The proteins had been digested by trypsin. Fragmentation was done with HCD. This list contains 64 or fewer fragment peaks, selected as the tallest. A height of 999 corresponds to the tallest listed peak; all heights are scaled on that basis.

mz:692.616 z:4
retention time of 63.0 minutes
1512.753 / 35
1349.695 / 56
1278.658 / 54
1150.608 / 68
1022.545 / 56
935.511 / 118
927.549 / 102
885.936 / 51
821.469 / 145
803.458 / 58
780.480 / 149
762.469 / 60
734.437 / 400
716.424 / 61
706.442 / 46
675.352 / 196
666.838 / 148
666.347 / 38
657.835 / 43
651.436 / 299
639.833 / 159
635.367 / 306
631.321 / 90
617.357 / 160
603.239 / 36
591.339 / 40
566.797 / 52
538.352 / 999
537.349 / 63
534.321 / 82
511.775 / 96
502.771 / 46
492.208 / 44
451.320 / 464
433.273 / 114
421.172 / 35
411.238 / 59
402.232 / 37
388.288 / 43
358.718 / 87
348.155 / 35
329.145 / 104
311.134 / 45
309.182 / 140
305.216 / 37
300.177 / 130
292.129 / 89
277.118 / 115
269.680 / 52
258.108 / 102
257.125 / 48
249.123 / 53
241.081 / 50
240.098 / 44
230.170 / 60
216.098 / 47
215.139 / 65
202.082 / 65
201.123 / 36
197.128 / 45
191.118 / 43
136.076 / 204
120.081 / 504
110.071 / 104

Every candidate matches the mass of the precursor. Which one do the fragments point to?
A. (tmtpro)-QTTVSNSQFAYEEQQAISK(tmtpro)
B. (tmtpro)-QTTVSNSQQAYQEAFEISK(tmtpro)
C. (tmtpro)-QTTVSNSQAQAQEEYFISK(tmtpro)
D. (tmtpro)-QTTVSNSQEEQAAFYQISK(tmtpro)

Answer: B
Matched b and y ions stand at 12 for A, 17 for B, 13 for C and 12 for D.

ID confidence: 99%
Peaks accounted for: imm. F = 120.081; imm. Y = 136.076; int. TV = 201.123; int. SN = 202.082; int. SQ = 216.098; int. QE-H2O = 240.098; int. FE-CO = 249.123; int. QQ = 257.125; int. QE = 258.108; y2 2+ = 269.680; int. FE = 277.118; int. YQ = 292.129; cleaved tag = 305.216; int. QEA-H2O = 311.134; int. QEA = 329.145; int. EAF = 348.155; int. YQE = 421.172; b1 = 433.273; y1 = 451.320; int. AYQE = 492.208; b2 = 534.321; y2 = 538.352; b3-H2O = 617.357; b3 = 635.367; y3 = 651.436; a4 = 706.442; b4-H2O = 716.424; b4 = 734.437; y4-H2O = 762.469; y4 = 780.480; b5-H2O = 803.458; b5 = 821.469; y5 = 927.549; b6 = 935.511; b7 = 1022.545; b8 = 1150.608; b9 = 1278.658; b10 = 1349.695; b11 = 1512.753